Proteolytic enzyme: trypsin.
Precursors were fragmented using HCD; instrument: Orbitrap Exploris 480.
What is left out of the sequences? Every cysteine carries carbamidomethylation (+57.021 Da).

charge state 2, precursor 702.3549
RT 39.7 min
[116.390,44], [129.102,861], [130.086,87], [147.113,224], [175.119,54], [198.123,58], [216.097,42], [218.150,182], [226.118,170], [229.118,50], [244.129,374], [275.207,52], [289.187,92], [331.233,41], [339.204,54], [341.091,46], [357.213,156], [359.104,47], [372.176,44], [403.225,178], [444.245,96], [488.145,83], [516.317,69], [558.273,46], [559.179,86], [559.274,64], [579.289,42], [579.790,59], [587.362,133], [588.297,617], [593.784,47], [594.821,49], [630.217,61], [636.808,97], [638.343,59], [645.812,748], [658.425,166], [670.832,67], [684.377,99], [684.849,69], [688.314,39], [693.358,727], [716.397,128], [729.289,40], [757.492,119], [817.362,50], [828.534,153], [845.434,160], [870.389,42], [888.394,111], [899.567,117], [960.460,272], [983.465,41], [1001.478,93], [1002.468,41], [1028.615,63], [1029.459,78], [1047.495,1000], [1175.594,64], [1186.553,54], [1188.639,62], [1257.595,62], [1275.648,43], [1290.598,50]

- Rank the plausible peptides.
  LDKSDEEAINAAK (prob. 0.99)

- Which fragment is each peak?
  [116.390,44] unknown, [129.102,861] y1-H2O, [130.086,87] y1-NH3, [147.113,224] y1, [175.119,54] unknown, [198.123,58] unknown, [216.097,42] unknown, [218.150,182] y2, [226.118,170] unknown, [229.118,50] b2, [244.129,374] internal DK, [275.207,52] unknown, [289.187,92] y3, [331.233,41] unknown, [339.204,54] b3-H2O, [341.091,46] unknown, [357.213,156] b3, [359.104,47] unknown, [372.176,44] unknown, [403.225,178] y4, [444.245,96] b4, [488.145,83] unknown, [516.317,69] y5, [558.273,46] b10^2, [559.179,86] unknown, [559.274,64] b5, [579.289,42] y11-H2O^2, [579.790,59] y11-NH3^2, [587.362,133] unknown, [588.297,617] y11^2, [593.784,47] b11^2, [594.821,49] unknown, [630.217,61] unknown, [636.808,97] y12-H2O^2, [638.343,59] unknown, [645.812,748] y12^2, [658.425,166] unknown, [670.832,67] unknown, [684.377,99] unknown, [684.849,69] unknown, [688.314,39] b6, [693.358,727] precursor-H2O^2, [716.397,128] y7, [729.289,40] unknown, [757.492,119] unknown, [817.362,50] b7, [828.534,153] unknown, [845.434,160] y8, [870.389,42] b8-H2O, [888.394,111] b8, [899.567,117] unknown, [960.460,272] y9, [983.465,41] b9-H2O, [1001.478,93] b9, [1002.468,41] unknown, [1028.615,63] unknown, [1029.459,78] unknown, [1047.495,1000] y10, [1175.594,64] y11, [1186.553,54] b11, [1188.639,62] unknown, [1257.595,62] b12, [1275.648,43] unknown, [1290.598,50] y12
Probable second peptide in the scan: QSCEAAVAAIQKK/2 at m/z 702.37, with 216.097 b2, 275.207 y2, 658.425 y6, 757.492 y7, 828.534 y8, 899.567 y9, 1028.615 y10, 1188.639 y11